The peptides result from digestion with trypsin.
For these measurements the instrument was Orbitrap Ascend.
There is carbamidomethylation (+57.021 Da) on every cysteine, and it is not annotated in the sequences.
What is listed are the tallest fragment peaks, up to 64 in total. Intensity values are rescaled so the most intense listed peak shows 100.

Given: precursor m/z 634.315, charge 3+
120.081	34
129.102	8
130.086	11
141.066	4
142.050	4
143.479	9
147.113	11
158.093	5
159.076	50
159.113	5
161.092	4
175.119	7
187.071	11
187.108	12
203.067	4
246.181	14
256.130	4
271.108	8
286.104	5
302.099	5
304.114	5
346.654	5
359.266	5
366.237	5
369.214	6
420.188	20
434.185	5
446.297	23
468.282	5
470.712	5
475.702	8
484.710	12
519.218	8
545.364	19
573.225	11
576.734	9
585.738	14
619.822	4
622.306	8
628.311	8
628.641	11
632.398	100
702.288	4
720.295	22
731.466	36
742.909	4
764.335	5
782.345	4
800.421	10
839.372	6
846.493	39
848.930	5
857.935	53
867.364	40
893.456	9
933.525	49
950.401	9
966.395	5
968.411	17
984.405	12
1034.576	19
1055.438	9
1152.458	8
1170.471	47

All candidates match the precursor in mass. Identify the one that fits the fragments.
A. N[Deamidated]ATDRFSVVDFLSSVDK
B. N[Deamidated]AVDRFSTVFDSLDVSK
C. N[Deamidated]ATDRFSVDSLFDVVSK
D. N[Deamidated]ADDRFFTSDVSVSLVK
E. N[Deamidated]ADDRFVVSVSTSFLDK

Selected: D, N[Deamidated]ADDRFFTSDVSVSLVK.

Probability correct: 0.99
Matched peaks: y6 = 632.398 | y15++ = 857.935 | a2 = 159.076 | y9 = 933.525 | b10 = 1170.471 | b7 = 867.364 | y8 = 846.493 | y7 = 731.466 | imm(F) = 120.081 | y4 = 446.297 | b6 = 720.295 | y5 = 545.364 | y10 = 1034.576 | b8 = 968.411 | y2 = 246.181 | b10++ = 585.738 | VS internal = 187.108 | b8++ = 484.710 | p-NH3+++ = 628.641 | b5 = 573.225 | y1 = 147.113 | b2 = 187.071 | y1-NH3 = 130.086 | y14++ = 800.421 | b10-H2O++ = 576.734 | b9 = 1055.438 | b8-H2O = 950.401 | y16++ = 893.456 | b10-H2O = 1152.458 | b9-H2O++ = 519.218 | p-H2O+++ = 628.311 | y1-H2O = 129.102 | b8-H2O++ = 475.702 | a7 = 839.372 | y3 = 359.266 | VS-CO internal = 159.113 | TSD internal = 304.114 | TSD-H2O internal = 286.104 | b3 = 302.099 | y7++ = 366.237 | b7++ = 434.185 | y15-H2O++ = 848.930 | b6-H2O = 702.288 | y13++ = 742.909 | SD internal = 203.067